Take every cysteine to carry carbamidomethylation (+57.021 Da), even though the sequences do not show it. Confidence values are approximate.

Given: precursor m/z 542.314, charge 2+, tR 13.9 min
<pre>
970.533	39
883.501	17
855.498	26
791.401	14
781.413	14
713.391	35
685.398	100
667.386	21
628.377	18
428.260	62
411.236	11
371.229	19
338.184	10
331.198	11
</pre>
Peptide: IS[+27.9949]GIGTVPVGR 30% / another sequence or form 70%
What each peak is: int(IGTV) 371.23 | y4-NH3 411.24 | y4 428.26 | y6 628.38 | y7-H2O 667.39 | y7 685.40 | y9 855.50 | y10 970.53

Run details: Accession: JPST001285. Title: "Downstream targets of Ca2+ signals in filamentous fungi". Mycelial lysates of GFP-tagged strains were immunoprecipitated with GFP-trap. Co-precipitated proteins were checked by SDS-PAGE and identified by LC-MS/MS on a Q Exactive. Sample conditions: organism: Aspergillus nidulans. The digest was prepared with trypsin. Which instrument and fragmentation? Q Exactive and HCD.